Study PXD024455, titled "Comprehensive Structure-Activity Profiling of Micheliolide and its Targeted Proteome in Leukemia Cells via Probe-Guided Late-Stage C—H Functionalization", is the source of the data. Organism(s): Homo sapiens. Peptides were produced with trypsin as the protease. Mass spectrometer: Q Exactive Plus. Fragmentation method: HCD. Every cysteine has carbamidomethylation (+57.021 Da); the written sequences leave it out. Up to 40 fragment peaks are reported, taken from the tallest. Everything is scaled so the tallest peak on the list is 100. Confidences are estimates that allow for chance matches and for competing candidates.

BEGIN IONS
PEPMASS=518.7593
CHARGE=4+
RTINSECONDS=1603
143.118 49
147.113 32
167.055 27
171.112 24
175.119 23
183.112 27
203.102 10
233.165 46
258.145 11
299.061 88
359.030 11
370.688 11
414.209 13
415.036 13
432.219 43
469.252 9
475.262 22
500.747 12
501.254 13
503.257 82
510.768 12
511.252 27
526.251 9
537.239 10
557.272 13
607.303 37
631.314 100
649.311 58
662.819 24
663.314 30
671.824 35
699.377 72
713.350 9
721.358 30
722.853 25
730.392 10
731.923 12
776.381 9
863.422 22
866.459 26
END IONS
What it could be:
1. RTSSAQVEGGVHSLHSYEK (0.99)
PTMs: none
Elemental formula: C87H138N28O31
Calculated mass: 2071.0083 Da
Error: -0.1 ppm
Share of listed intensity explained: 48%
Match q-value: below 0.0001
Annotated peaks:
y1 147.113
y2-H2O 258.145
b4-H2O 414.209
b4 432.219
a5 475.262
y8²⁺ 500.747
y8²⁺ M+1 501.254
b5 503.257
y4 526.251
y11²⁺ 607.303
b6 631.314
y12-H2O²⁺ 662.819
y5 663.314
y12²⁺ 671.824
b7-NH3 713.350
y13²⁺ 721.358
b7 730.392
y6 776.381
y7 863.422